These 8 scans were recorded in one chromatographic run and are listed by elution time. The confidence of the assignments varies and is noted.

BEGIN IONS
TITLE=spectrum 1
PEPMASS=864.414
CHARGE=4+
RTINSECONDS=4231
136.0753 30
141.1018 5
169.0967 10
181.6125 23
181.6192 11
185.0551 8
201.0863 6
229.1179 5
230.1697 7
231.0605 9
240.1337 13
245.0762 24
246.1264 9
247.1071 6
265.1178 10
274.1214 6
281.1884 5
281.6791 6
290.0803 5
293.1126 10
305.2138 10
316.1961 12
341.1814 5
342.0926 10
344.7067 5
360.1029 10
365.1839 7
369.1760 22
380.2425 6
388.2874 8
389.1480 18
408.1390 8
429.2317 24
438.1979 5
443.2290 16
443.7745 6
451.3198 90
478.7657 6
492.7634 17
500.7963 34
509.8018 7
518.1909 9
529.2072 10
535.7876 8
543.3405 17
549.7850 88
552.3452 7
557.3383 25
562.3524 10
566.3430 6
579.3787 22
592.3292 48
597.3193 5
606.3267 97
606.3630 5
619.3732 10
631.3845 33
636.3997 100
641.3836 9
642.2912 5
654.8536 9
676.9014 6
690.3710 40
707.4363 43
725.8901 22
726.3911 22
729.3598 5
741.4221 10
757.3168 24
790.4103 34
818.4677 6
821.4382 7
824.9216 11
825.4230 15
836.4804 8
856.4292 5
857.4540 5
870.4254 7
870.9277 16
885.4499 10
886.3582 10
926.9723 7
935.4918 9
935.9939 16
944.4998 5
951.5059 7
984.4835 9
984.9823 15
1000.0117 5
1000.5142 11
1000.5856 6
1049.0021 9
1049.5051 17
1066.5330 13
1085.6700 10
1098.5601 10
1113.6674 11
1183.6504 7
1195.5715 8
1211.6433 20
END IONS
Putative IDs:
1. (+304.21)-RS(+79.97)TGVVNIPAAEC(+57.02)LDEYEDDEAGQK(+304.21), 70%
2. (+304.21)-RST(+79.97)GVVNIPAAEC(+57.02)LDEYEDDEAGQK(+304.21), 30%
Same sequence; the site is what is uncertain.
Identified fragments (first sequence):
136.08,immonium Y
141.10,int. PA-CO
169.10,int. PA
201.09,int. AE
229.12,int. LD
231.06,int. DD
240.13,int. PAA
245.08,int. DE
246.13,int. C(+57.02)L-CO
265.12,int. EY-CO
274.12,int. C(+57.02)L
281.68,y2-NH3++
290.08,int. EC(+57.02)
293.11,int. EY
305.21,tag ion
316.20,b3-H3PO4++
342.09,int. EDD-H2O
344.71,b4-H3PO4++
360.10,int. EDD
365.18,b3++
369.18,int. PAAE
389.15,int. C(+57.02)LD
408.14,int. DEY
443.23,b5++
443.77,b6-H3PO4++
451.32,y1+
492.76,b6++
500.80,b7-H3PO4++
518.19,int. EC(+57.02)LD
529.21,int. PAAEC(+57.02)
549.79,b7++
557.34,b8-H3PO4++
562.35,y2-NH3+
579.38,y2+
597.32,b8-H2O++
606.33,b8++
619.37,y3-NH3+
631.38,b3-H3PO4+
636.40,y3+
641.38,b10-H3PO4++
642.29,int. PAAEC(+57.02)L
654.85,b9++
676.90,b11-H3PO4++
690.37,b10++
707.44,y4+
725.89,b11++
726.39,b11++ 13C
729.36,b3+
741.42,b12-H3PO4++
790.41,b12++
818.47,y5-H2O+
821.44,b13-H3PO4++
836.48,y5+
857.45,a5+
870.43,b13++
885.45,b5+
926.97,b14++
935.49,b15-H3PO4++
935.99,b15-H3PO4++ 13C
951.51,y6+
984.48,b15++
984.98,b15++ 13C
1000.01,b16-H3PO4++
1000.51,b16-H3PO4++ 13C
1000.59,b7-H3PO4+
1049.00,b16++
1049.51,y7-NH3+
1066.53,y7+
1098.56,b7+
1113.67,b8-H3PO4+
1183.65,a8+
1195.57,y8+
1211.64,b8+

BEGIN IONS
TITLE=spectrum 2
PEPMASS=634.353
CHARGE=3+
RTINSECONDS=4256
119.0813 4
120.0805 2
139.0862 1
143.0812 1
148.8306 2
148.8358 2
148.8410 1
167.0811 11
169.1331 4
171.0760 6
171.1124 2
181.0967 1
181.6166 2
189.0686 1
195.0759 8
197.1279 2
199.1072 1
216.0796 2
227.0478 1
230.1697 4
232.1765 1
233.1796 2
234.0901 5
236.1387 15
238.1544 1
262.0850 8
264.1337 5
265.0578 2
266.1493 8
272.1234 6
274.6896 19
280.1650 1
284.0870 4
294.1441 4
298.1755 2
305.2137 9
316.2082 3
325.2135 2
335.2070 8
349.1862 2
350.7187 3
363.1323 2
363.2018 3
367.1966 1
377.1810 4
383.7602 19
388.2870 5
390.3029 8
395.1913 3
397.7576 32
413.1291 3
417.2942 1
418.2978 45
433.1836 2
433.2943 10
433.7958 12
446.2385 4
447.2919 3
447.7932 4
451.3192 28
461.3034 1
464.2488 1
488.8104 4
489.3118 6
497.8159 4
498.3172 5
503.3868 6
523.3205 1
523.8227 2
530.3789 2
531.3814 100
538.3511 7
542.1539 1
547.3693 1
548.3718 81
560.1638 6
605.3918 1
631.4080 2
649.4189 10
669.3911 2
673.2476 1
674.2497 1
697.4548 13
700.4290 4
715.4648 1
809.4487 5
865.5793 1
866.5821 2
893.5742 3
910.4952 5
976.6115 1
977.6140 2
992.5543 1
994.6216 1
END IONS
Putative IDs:
1. (+304.21)-LLPS(+79.97)PVTC(+57.02)TPK(+304.21), 99%
Mods: a TMTpro tag on the N-terminus, phosphorylation on S4, carbamidomethylation on C8 and a TMTpro tag on K11 | Elemental formula: C70[13C]14H144N15[15N]4O25PS | Explained intensity: 57% | Stretches of unproven order: P3-V6
Identified fragments:
169.13,int. PV-CO
171.11,int. TP-CO
181.10,int. TP-H2O
197.13,int. PV
199.11,int. TP
234.09,int. TC(+57.02)-CO
262.09,int. TC(+57.02)
265.06,int. PS(+79.97)
274.69,y2++
280.17,int. PVT-H2O
298.18,int. PVT
305.21,tag ion
316.21,y3-H2O++
325.21,y3++
363.13,int. TC(+57.02)T
390.30,a1+
418.30,b1+
451.32,y1+
503.39,a2+
531.38,b2+
548.37,y2+
631.41,y3-H2O+
649.42,y3+
697.45,b4-H3PO4+
809.45,y4+
893.57,b6-H3PO4+
910.50,y5+
994.62,b7-H3PO4+

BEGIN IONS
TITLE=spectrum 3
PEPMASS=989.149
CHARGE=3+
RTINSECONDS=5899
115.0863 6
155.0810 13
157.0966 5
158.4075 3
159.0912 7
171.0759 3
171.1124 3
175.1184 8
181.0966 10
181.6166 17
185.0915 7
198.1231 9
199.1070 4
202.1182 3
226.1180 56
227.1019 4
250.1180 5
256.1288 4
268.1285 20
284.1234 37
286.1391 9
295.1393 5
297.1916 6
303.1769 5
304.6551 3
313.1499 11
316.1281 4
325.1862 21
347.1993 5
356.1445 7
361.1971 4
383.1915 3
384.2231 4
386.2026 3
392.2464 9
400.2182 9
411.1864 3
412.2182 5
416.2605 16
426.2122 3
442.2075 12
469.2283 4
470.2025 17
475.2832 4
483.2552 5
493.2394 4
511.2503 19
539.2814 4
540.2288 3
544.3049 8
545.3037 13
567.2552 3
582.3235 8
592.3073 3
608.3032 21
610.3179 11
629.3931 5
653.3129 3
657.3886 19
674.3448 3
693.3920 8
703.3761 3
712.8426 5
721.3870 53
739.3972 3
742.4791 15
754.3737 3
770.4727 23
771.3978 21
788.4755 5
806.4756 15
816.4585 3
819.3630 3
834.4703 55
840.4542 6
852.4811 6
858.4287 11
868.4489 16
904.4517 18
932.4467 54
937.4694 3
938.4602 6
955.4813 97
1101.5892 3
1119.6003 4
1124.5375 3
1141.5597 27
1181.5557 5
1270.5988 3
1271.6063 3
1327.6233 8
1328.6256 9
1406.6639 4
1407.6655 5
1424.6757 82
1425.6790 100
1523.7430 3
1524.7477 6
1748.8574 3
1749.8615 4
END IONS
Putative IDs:
1. (+304.21)-SM(+15.99)S(+79.97)LIPTSPQVPGEWPSPEELGAR, 99%
Mods: a TMTpro tag on the N-terminus, oxidation on M2 and phosphorylation on S3 | Elemental formula: C121[13C]7H203N30[15N]2O44PS | Explained intensity: 81% | Stretches of unproven order: S3-L4, P6-S8, P9-Q10, G22-A23
Identified fragments:
155.08,int. PG
157.10,int. SP-CO
159.09,immonium W
171.11,int. LG
175.12,y1+
181.10,int. PT-H2O
185.09,int. SP
198.12,int. PQ-CO
199.11,int. PT
226.12,int. PQ
227.10,int. PE
268.13,int. PTS-H2O
284.12,int. PGE
286.14,int. PTS
295.14,int. SPQ-H2O
303.18,y3+
313.15,int. SPQ
316.13,int. EW
325.19,int. PQV
356.14,int. PEE
383.19,int. PTSP
386.20,y7++
392.25,b1+
411.19,int. PSPE
412.22,int. SPQV
416.26,y4+
469.23,int. PEEL
470.20,int. PGEW
475.28,b2-CH4SO+
511.25,int. PTSPQ
539.28,b2+
540.23,int. PSPEE
545.30,y5+
567.26,int. PGEWP
608.30,b3-H3PO4+
610.32,int. PTSPQV
653.31,int. PSPEEL
674.34,y6+
712.84,y13++
721.39,b4-H3PO4+
754.37,y7-NH3+
771.40,y7+
819.36,b4+
834.47,b5-H3PO4+
858.43,y8+
868.45,b5-CH4SO+
904.45,a5+
932.45,b5+
937.47,y9-H2O+
938.46,y9-NH3+
955.48,y9+
1119.60,b8-H3PO4+
1124.54,y10-NH3+
1141.56,y10+
1270.60,y11+
1271.61,y11+ 13C
1327.62,y12+
1328.63,y12+ 13C
1406.66,y13-H2O+
1407.67,y13-H2O+ 13C
1424.68,y13+
1425.68,y13+ 13C
1523.74,y14+
1524.75,y14+ 13C
1748.86,y16+
1749.86,y16+ 13C

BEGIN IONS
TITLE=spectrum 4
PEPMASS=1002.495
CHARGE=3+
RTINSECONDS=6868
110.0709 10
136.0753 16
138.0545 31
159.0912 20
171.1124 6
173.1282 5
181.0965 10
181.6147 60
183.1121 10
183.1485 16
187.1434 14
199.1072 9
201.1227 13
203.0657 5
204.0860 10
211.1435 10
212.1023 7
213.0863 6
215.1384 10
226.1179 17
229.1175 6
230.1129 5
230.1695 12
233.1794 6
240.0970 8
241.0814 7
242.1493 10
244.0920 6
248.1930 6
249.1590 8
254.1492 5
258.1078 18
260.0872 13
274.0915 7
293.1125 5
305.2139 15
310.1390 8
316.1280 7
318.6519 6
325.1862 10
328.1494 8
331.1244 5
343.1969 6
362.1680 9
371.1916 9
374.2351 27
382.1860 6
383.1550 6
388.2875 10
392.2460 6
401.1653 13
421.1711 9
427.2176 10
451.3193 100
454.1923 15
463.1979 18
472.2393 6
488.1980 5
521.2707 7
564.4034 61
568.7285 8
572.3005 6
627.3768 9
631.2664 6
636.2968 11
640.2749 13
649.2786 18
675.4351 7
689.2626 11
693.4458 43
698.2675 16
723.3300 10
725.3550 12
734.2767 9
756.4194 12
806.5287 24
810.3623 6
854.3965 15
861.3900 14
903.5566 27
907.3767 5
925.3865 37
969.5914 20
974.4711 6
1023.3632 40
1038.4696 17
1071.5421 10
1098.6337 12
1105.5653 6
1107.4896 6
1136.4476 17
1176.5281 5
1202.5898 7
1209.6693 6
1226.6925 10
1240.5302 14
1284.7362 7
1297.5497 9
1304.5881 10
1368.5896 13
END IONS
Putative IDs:
1. (+304.21)-S(+79.97)M(+15.99)DSSDLSDGAVTLQEYLELK(+304.21), 90%
Mods: a TMTpro tag on the N-terminus, phosphorylation on S1, oxidation on M2 and a TMTpro tag on K21 | Elemental formula: C113[13C]14H208N25[15N]4O49PS | Explained intensity: 43% | Stretches of unproven order: S1-D3, S4-D6, S8-L14
Identified fragments:
136.08,immonium Y
244.09,int. DGA
260.09,int. SDG
305.21,tag ion
325.19,int. TLQ-H2O
331.12,int. SDGA
343.20,int. TLQ
371.19,int. LQE
421.17,int. QEY
451.32,y1+
472.24,int. TLQE
521.27,b2-H3PO4+
564.40,y2+
636.30,b3-H3PO4+
675.44,y3-H2O+
693.45,y3+
723.33,b4-H3PO4+
734.28,b3+
806.53,y4+
810.36,b5-H3PO4+
925.39,b6-H3PO4+
969.59,y5+
1023.36,b6+
1038.47,b7-H3PO4+
1098.63,y6+
1136.45,b7+
1209.67,y7-NH3+
1226.69,y7+
1240.53,b9-H3PO4+
1297.55,b10-H3PO4+
1368.59,b11-H3PO4+

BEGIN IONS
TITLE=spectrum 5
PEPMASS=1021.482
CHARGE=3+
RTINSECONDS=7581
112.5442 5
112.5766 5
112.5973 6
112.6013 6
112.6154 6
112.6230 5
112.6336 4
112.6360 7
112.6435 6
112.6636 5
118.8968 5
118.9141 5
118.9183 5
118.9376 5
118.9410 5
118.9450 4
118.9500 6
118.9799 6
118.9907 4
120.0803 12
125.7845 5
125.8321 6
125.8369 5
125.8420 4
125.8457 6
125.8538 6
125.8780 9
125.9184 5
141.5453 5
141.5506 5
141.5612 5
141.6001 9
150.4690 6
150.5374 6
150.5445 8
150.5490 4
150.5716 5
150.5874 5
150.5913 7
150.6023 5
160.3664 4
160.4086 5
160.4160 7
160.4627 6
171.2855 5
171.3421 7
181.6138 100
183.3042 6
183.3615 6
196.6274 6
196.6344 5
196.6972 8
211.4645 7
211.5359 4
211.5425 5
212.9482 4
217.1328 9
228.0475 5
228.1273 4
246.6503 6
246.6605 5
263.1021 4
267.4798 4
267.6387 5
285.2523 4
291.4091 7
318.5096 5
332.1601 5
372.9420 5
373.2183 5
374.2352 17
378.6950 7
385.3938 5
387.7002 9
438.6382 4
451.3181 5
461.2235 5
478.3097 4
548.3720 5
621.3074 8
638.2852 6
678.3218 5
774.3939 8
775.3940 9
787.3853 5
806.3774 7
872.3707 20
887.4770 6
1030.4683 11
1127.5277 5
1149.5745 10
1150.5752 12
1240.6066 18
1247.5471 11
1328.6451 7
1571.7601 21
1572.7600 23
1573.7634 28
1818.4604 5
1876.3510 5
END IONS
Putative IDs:
1. (+304.21)-S(+79.97)PSTDIFDMIPFSPISHQSSMPTR, 90%
Mods: a TMTpro tag on the N-terminus and phosphorylation on S1 | Elemental formula: C125[13C]7H206N31[15N]2O44PS2 | Explained intensity: 26% | Stretches of unproven order: S1-D5, I6-D8, M9-I10, P11-S13, P14-I15, S16-H17, S19-M21, P22-R24
Identified fragments:
120.08,immonium F
373.22,y3+
638.29,b3-H2O+
678.32,y6+
774.39,b5-H3PO4+
806.38,y7+
872.37,b5+
887.48,b6-H3PO4+
1030.47,y9+
1149.57,b8-H3PO4+
1150.58,b8-H3PO4+ 13C
1240.61,y11+
1247.55,b8+
1571.76,y14+
1572.76,y14+ 13C
1573.76,y14+ 13C2

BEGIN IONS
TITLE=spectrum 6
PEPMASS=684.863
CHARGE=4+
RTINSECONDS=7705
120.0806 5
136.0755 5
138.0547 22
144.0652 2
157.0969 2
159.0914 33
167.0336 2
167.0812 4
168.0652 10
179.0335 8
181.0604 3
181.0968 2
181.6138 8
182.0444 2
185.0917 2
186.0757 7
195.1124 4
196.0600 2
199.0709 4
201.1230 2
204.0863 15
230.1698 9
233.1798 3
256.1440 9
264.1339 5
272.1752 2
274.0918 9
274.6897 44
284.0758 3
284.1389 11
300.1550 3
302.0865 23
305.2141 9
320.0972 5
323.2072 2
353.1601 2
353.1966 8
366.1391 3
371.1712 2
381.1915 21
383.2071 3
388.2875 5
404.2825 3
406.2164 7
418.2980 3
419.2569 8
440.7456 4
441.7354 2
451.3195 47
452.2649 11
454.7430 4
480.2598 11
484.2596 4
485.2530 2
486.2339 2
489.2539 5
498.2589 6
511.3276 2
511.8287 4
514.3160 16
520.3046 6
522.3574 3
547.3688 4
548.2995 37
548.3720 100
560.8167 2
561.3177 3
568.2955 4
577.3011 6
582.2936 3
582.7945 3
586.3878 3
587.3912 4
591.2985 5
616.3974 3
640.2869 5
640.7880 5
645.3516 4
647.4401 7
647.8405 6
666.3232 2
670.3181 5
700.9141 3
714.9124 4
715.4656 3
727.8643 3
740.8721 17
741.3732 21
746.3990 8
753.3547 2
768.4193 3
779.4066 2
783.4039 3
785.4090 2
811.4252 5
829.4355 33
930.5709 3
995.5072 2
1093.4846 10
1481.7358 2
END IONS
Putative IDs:
1. (+304.21)-NEPTT(+79.97)PSWLADIPPWVPK(+304.21), 95%
Mods: a TMTpro tag on the N-terminus, phosphorylation on T5 and a TMTpro tag on K18 | Elemental formula: C113[13C]14H193N24[15N]4O36P | Explained intensity: 55% | Stretches of unproven order: T5-I12, P14-W15
Identified fragments:
157.10,int. PS-CO
159.09,immonium W
167.08,int. PS-H2O
185.09,int. PS
195.11,int. PP
256.14,int. PW-CO
274.69,y2++
284.14,int. PW
300.16,int. LAD
305.21,tag ion
353.16,int. PSW-H2O
371.17,int. PSW
381.19,int. PPW
383.21,int. PWV
419.26,b1+
451.32,y1+
480.26,int. PPWV
486.23,int. WLAD
514.32,y6++
520.30,a2+
548.30,b2+
548.37,y2+
645.35,b3+
647.44,y3+
670.32,int. PSWLAD
746.40,b4+
829.44,b5-H3PO4+
930.57,y5+
1093.48,b7-H2O+

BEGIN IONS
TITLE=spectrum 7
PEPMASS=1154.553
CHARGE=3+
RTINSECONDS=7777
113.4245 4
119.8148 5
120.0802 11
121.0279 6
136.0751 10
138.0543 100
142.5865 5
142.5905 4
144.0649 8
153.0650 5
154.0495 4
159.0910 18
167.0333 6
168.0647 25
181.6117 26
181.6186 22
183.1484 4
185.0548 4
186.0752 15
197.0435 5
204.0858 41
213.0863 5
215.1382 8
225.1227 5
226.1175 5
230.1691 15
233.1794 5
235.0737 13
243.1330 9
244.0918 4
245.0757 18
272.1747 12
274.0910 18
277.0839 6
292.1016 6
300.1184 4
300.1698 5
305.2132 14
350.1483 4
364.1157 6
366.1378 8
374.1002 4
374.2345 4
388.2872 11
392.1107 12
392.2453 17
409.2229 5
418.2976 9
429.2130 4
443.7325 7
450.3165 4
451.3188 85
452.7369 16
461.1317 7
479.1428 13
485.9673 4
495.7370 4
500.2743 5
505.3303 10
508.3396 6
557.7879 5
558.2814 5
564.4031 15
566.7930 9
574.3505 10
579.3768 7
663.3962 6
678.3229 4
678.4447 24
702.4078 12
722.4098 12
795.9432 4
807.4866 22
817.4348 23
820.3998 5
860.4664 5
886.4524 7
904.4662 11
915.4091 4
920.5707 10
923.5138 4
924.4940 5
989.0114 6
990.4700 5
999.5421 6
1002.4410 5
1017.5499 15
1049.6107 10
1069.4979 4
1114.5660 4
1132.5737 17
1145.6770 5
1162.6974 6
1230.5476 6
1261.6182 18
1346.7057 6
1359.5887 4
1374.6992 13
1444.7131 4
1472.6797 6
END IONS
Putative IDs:
1. (+304.21)-SIS(+79.97)QDSLDELSM(+15.99)EDYWIELENIK(+304.21), 98%
Mods: a TMTpro tag on the N-terminus, phosphorylation on S3, oxidation on M12 and a TMTpro tag on K23 | Elemental formula: C136[13C]14H236N29[15N]4O55PS | Explained intensity: 40% | Stretches of unproven order: S3-D5, L7-D8, S11-W16
Identified fragments:
136.08,immonium Y
159.09,immonium W
305.21,tag ion
364.12,int. SM(+15.99)E
374.10,int. M(+15.99)ED-H2O
392.11,int. M(+15.99)ED
392.25,b1+
429.21,int. WIE
451.32,y1+
479.14,int. SM(+15.99)ED
505.33,b2+
564.40,y2+
574.35,b3-H3PO4+
678.44,y3+
702.41,b4-H3PO4+
807.49,y4+
817.43,b5-H3PO4+
904.47,b6-H3PO4+
915.41,b5+
920.57,y5+
1002.44,b6+
1017.55,b7-H3PO4+
1049.61,y6+
1132.57,b8-H3PO4+
1145.68,y7-NH3+
1162.70,y7+
1230.55,b8+
1261.62,b9-H3PO4+
1359.59,b9+
1374.70,b10-H3PO4+
1472.68,b10+

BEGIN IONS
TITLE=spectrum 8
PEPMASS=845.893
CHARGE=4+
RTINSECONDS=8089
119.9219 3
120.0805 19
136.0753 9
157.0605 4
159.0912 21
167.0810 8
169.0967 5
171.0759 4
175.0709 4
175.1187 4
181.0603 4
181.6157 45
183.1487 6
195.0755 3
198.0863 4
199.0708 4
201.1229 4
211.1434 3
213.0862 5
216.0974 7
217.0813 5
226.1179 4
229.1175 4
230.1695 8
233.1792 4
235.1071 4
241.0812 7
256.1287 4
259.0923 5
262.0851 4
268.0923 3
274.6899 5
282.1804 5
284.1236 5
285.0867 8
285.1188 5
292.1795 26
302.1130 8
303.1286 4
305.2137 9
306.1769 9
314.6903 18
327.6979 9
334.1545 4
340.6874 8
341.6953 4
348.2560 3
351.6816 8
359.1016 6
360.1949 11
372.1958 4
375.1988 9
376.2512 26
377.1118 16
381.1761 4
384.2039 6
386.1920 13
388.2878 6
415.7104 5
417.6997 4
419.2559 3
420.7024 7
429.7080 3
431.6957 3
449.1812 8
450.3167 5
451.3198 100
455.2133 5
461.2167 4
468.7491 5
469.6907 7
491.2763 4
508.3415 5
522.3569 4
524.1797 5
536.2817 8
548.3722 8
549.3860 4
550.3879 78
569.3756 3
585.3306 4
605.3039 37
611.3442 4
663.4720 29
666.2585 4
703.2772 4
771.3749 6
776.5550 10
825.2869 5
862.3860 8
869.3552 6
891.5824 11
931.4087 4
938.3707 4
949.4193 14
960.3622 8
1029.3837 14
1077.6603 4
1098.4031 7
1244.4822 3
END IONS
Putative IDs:
1. (+304.21)-AC(+57.02)S(+79.97)PC(+57.02)SSQSSSSGIC(+57.02)TDFWDLLVK(+304.21), 90%
Mods: a TMTpro tag on the N-terminus, carbamidomethylation on C2, phosphorylation on S3, carbamidomethylation on C5, carbamidomethylation on C15 and a TMTpro tag on K24 | Elemental formula: C128[13C]14H225N32[15N]4O50PS3 | Explained intensity: 54% | Stretches of unproven order: P4-C5, S6-F18
Identified fragments:
120.08,immonium F
157.06,int. SS-H2O
159.09,immonium W
175.07,int. SS
198.09,int. SQ-H2O
199.07,int. TD-H2O
201.12,int. DL-CO
216.10,int. SQ
217.08,int. TD
229.12,int. DL
262.09,int. C(+57.02)T
285.12,int. SSQ-H2O
302.11,int. WD
303.13,int. SSQ
305.21,tag ion
334.15,int. FW
348.26,a1+
359.10,int. C(+57.02)TD-H2O
376.25,b1+
377.11,int. C(+57.02)TD
449.18,int. DFW
451.32,y1+
524.18,int. C(+57.02)TDF
536.28,b2+
550.39,y2+
605.30,b3-H3PO4+
663.47,y3+
703.28,b3+
776.56,y4+
862.39,b5-H3PO4+
891.58,y5+
949.42,b6-H3PO4+
960.36,b5+
1029.38,b6-H2O+
1077.66,y6+
1244.48,b8-H2O+

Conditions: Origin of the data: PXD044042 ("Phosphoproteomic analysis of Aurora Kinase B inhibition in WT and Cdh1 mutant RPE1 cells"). Material from Homo sapiens was analysed. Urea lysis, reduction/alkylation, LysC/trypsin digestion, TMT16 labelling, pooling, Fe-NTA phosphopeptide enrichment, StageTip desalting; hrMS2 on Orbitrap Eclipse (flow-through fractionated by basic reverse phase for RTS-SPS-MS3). Experimental condition: strain: RPE1; material: cells; tmt mix: wild type and Cdh1 mutant, barasertib and untreated. Proteins were cut into peptides with trypsin. Tandem mass spectra were obtained on Orbitrap Eclipse by means of HCD fragmentation.